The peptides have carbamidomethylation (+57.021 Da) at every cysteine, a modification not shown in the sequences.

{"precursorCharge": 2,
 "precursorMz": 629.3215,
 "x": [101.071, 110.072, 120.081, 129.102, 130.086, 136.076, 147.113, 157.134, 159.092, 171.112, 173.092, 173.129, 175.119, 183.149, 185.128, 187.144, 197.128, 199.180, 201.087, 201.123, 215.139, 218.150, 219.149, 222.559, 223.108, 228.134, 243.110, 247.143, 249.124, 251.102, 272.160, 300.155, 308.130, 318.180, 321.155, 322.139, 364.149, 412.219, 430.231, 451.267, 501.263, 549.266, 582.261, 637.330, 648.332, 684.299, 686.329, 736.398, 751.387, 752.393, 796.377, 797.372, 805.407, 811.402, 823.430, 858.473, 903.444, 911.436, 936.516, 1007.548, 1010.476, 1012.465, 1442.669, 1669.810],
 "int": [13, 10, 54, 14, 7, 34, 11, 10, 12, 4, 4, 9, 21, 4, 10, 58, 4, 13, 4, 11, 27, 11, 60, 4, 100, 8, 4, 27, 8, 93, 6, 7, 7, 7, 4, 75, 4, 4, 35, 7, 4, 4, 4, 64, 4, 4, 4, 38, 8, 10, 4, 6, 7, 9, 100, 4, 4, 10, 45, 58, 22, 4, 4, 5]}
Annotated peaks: {"y1": 175.119, "y3": 451.267, "y5": 637.330, "y6": 736.398, "y7": 823.430, "y7++": 412.219, "y8": 936.516, "y9": 1007.548, "b2": 251.102, "b3": 322.139, "y2-NH3": 321.155, "a2": 223.108, "int. AL-CO": 157.134, "int. LS-CO": 173.129, "int. AL": 185.128, "int. LS": 201.123, "int. ALS": 272.160, "int. GEI": 300.155, "Y immonium": 136.076}
Possible peptides:
- SYALSVGEIYR: 0.90
Mods: none | Precursor mass error: -9.3 ppm | Cleavages seen: 7 of 10 | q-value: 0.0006

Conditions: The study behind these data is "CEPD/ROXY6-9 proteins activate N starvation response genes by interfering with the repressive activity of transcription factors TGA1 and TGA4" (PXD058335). The sample comes from Arabidopsis thaliana. Enzymatic digestion was performed using trypsin. Instrument = Q Exactive HF. Processing: isotope clusters collapsed and converted to charge 1; other peaks left as measured.